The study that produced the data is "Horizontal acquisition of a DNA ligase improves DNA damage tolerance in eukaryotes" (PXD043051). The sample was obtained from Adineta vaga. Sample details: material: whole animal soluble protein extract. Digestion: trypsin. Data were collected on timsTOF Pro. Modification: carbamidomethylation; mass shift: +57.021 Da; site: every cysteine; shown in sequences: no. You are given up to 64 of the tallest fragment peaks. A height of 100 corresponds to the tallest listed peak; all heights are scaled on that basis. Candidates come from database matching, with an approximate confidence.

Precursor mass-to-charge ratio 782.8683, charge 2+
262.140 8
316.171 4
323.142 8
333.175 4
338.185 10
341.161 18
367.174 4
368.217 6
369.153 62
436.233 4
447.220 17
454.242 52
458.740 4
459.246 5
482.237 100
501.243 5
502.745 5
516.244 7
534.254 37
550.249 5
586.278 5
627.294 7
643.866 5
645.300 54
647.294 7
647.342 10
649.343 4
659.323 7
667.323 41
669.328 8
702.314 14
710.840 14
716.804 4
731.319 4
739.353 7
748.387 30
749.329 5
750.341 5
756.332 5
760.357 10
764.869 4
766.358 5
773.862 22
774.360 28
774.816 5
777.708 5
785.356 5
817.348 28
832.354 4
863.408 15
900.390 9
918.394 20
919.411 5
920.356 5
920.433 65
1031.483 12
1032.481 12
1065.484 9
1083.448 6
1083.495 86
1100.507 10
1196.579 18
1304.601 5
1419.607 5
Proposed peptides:
- SGSHIYGDTISNADK [0.99]
Modified residues: none; Chemical formula: C65H101N19O26; Calculated mass: 1563.7165 Da; Explained intensity: 81%; Bonds covered: 13 of 14
Peak labels:
262.140	y(2)
333.175	y(3)
447.220	y(4)
534.254	y(5)
647.342	y(6)
748.387	y(7)
863.408	y(8)
920.433	y(9)
1083.495	y(10)
1196.579	y(11)
667.323	y(12)^2+
710.840	y(13)^2+
739.353	y(14)^2+
369.153	b(4)
482.237	b(5)
645.300	b(6)
702.314	b(7)
817.348	b(8)
918.394	b(9)
1031.483	b(10)
516.244	b(10)^2+
1065.484	y(10)-H2O
627.294	b(6)-H2O
900.390	b(9)-H2O
1100.507	b(11)-H2O
454.242	a(5)
773.862	parent-H2O^2+
774.360	parent-NH3^2+
338.185	internal SHI
501.243	internal SHIY
1032.481	b(10) isotope